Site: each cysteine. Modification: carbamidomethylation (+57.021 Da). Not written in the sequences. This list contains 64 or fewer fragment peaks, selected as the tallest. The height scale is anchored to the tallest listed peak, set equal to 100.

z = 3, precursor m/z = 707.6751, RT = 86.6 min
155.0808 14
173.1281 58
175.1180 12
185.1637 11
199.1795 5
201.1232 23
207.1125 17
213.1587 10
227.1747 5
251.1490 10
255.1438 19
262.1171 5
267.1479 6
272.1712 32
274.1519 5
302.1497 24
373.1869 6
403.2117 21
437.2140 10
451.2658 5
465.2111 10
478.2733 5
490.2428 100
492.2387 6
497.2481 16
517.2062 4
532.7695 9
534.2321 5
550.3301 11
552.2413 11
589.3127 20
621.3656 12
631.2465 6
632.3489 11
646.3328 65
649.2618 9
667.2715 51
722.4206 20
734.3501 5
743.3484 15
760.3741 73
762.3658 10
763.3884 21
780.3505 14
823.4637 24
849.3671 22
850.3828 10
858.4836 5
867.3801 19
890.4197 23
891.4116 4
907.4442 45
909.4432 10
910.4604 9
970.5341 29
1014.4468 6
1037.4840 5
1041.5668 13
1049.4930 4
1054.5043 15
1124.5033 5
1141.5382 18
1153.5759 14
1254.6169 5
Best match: SLPGFYSDISFFNGVSMPR (confidence 99%)
PTMs: none; Molecular formula: C98H141N23O28S; Monoisotopic mass: 2120.0037 Da; Explained intensity: 66%; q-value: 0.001; Order taken from the database: S1-L2, P3-D8
Assigned peaks: 155.0808 -> int PG | 173.1281 -> a2 | 175.1180 -> y1 | 201.1232 -> b2 | 255.1438 -> y2-NH3 | 262.1171 -> int FN | 272.1712 -> y2 | 302.1497 -> int PGF | 403.2117 -> y3 | 465.2111 -> int PGFY | 490.2428 -> y4 | 552.2413 -> int PGFYS | 589.3127 -> y5 | 646.3328 -> y6 | 667.2715 -> int PGFYSD | 734.3501 -> b7-H2O | 743.3484 -> y7-NH3 | 760.3741 -> y7 | 849.3671 -> b8-H2O | 867.3801 -> b8 | 890.4197 -> y8-NH3 | 907.4442 -> y8 | 1037.4840 -> y9-NH3 | 1049.4930 -> b10-H2O | 1054.5043 -> y9 | 1124.5033 -> y10-NH3 | 1141.5382 -> y10 | 1254.6169 -> y11

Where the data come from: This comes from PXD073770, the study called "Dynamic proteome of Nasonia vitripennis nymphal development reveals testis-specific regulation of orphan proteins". Source species: Nasonia vitripennis. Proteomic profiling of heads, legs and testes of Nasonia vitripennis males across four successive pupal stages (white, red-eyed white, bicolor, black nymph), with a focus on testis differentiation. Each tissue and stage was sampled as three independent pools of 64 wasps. Digested with trypsin. The spectra were recorded on Q Exactive HF.